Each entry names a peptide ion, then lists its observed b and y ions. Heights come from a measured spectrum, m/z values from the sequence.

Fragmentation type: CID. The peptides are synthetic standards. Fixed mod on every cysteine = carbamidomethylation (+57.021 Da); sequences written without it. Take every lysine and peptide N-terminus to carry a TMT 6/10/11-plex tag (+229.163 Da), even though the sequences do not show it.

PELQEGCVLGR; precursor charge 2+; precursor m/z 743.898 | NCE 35
232.140:3.0 y2
327.223:2.0 b1
345.224:7.0 y3
444.293:7.0 y4
456.266:77.0 b2
569.350:43.0 b3
604.324:5.0 y5
661.345:100.0 y6
697.408:58.0 b4
790.388:29.0 y7
826.451:71.0 b5
883.472:18.0 b6
918.446:39.0 y8
1031.530:74.0 y9
1043.503:38.0 b7
1142.571:40.0 b8
1160.573:13.0 y10
1255.655:20.0 b9
1312.677:32.0 b10

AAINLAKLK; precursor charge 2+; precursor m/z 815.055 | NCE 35
301.207:19.0 b1
372.244:29.0 b2
376.276:100.0 y1
459.331:4.0 y4++
485.328:23.0 b3
489.360:26.0 y2
515.873:7.0 y5++
570.879:33.0 b7++
572.895:10.0 y6++
599.371:38.0 b4
627.421:15.0 b8++
629.437:8.0 y7++
664.955:24.0 y8++
712.456:31.0 b5
783.493:35.0 b6
846.618:34.0 y3
917.655:47.0 y4
1030.739:21.0 y5
1140.750:30.0 b7
1144.782:53.0 y6
1253.835:72.0 b8
1257.866:20.0 y7
1328.903:20.0 y8

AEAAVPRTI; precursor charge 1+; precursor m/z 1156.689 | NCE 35
430.250:17.0 b2
486.303:14.0 y4
501.287:25.0 b3
572.324:72.0 b4
585.372:3.0 y5
656.409:5.0 y6
671.393:100.0 b5
727.446:75.0 y7
768.445:1.0 b6
856.489:2.0 y8
924.546:18.0 b7
1025.594:10.0 b8

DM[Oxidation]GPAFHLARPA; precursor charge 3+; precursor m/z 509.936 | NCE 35
187.108:6.2 y2
332.698:75.0 y6++
343.209:6.2 y3
345.197:25.0 b1
406.232:18.8 y7++
414.246:75.0 y4
441.751:18.8 y8++
490.277:18.8 y9++
492.233:6.2 b2
501.239:62.5 b7++
527.330:100.0 y5
549.254:18.8 b3
557.781:31.2 b8++
592.306:31.2 y11++
593.300:12.5 b9++
664.389:50.0 y6
671.350:25.0 b10++
717.344:43.8 b5
811.457:12.5 y7
864.412:50.0 b6

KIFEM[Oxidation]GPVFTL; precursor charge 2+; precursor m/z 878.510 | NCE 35
380.218:2.0 y3
562.333:4.0 b5++
576.339:4.0 y5
587.428:6.0 b1
590.844:9.0 b6++
633.361:3.0 y6
639.370:4.0 b7++
688.904:84.0 b8++
700.512:4.0 b2
762.438:100.0 b9++
780.396:30.0 y7
812.962:63.0 b10++
847.581:16.0 b3
976.623:11.0 b4
1056.507:2.0 y9
1123.659:11.0 b5
1169.591:2.0 y10
1180.680:6.0 b6
1376.801:6.0 b8
1523.870:1.0 b9

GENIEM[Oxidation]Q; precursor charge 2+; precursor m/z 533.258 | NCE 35
294.112:53.0 y2
416.234:4.0 b2
423.154:22.0 y3
643.361:62.0 b4
650.281:10.0 y5
772.404:100.0 b5
919.439:74.0 b6

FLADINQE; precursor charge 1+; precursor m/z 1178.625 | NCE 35
377.239:8.0 b1
490.323:14.0 b2
561.360:15.0 b3
676.387:100.0 b4
789.471:43.0 b5
802.394:2.0 y7
903.514:38.0 b6
1031.572:42.0 b7

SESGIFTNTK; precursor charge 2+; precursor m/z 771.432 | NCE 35
317.202:15.0 b1
376.276:26.0 y1
446.245:46.0 b2
477.323:27.0 y2
505.298:6.0 y7++
533.277:23.0 b3
590.298:50.0 b4
591.366:43.0 y3
692.414:60.0 y4
703.382:75.0 b5
839.482:100.0 y5
850.451:42.0 b6
951.498:19.0 b7
952.567:23.0 y6
1009.588:35.0 y7
1065.541:23.0 b8
1096.620:63.0 y8
1166.589:15.0 b9
1225.663:19.0 y9

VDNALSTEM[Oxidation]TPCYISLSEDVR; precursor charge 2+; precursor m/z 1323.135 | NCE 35
444.266:72.7 b2
558.308:27.3 b3
605.289:18.2 y5
629.346:45.5 b4
718.373:9.1 y6
742.430:81.8 b5
805.405:63.6 y7
829.462:27.3 b6
918.489:18.2 y8
930.509:18.2 b7
1059.552:63.6 b8
1081.552:18.2 y9
1206.587:18.2 b9
1307.635:9.1 b10
1338.636:100.0 y11
1439.683:36.4 y12
1586.719:18.2 y13
1816.809:9.1 y15
1840.866:45.5 b14
1903.841:18.2 y16